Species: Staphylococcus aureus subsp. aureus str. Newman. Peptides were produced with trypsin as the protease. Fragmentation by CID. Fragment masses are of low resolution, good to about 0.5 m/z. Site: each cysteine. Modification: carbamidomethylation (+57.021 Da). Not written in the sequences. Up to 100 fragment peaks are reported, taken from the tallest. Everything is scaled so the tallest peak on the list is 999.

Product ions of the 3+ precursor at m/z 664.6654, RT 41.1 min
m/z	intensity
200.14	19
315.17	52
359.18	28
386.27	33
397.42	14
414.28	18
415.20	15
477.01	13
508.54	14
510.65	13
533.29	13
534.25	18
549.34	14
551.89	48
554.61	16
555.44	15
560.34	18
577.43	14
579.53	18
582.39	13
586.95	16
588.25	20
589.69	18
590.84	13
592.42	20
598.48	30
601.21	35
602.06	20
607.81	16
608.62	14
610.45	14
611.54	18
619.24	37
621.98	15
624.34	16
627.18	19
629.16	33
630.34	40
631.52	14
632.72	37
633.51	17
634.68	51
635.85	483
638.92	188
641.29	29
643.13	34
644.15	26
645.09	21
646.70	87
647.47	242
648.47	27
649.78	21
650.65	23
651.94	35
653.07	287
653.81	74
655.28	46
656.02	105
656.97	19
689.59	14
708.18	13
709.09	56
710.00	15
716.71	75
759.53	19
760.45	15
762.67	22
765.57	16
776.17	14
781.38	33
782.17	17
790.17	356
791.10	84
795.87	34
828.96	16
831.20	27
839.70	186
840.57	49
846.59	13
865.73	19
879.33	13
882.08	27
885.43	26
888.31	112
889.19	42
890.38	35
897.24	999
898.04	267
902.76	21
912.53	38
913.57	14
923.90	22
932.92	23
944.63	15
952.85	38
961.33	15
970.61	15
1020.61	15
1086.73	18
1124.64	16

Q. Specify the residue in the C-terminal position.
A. Lysine (K)

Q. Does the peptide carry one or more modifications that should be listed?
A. No.

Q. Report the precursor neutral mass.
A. The value is 1990.974 Da, the product of (m/z − 1.00728) and 3.

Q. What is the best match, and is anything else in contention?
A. AQDVFETVSQKPHYTNK
Reliability: 0.99
Other possibilities: -

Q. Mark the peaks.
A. 551.89: y9 2+, 651.94: y11 2+, 790.17: y13 2+, 839.70: y14 2+, 897.24: y15 2+, 315.17: b3, 888.31: y15-H2O 2+ or y15-NH3 2+